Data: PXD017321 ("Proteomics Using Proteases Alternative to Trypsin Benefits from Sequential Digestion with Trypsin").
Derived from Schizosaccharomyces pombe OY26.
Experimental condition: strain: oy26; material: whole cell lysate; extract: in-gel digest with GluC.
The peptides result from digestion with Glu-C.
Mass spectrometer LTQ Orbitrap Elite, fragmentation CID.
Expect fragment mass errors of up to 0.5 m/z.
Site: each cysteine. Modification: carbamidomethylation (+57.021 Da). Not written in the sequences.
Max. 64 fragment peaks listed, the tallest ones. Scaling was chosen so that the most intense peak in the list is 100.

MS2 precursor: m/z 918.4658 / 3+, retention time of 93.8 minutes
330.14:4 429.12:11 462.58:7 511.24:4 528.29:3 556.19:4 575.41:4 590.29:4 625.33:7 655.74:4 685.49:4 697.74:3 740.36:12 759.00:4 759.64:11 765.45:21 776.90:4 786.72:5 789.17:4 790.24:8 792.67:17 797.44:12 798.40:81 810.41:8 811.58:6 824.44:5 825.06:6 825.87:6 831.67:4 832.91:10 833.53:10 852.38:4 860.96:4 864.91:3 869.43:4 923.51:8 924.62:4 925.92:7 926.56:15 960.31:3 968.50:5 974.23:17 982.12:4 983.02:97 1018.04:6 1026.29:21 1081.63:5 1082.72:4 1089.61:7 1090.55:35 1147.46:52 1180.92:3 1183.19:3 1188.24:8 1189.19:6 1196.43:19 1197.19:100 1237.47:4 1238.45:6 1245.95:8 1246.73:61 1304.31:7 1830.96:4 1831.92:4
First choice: NNIRAKLLPSAANDDAWLSQNVVDE
Reliability: 99%
Mods: none | Backbone bonds with an ion: 11 of 24 | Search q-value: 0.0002 | Observed mass: 2752.376 Da | Order taken from the database: N1-L7, P9-A12, N13-D14, Q20-N21, V23-E25
Ions assigned:
ion	m/z
b12(2+)	625.33
b14(2+)	740.36
b21(3+)	765.45
y7	790.24
b15(2+)	797.44
b22(3+)	798.40
b7	810.41
b16(2+)	832.91
b8	923.51
b8 isotope	924.62
b17(2+)	925.92
b18(2+)	983.02
b19(2+)	1026.29
b20(2+) or b10-17	1090.55
b21(2+)	1147.46
b22(2+)	1196.43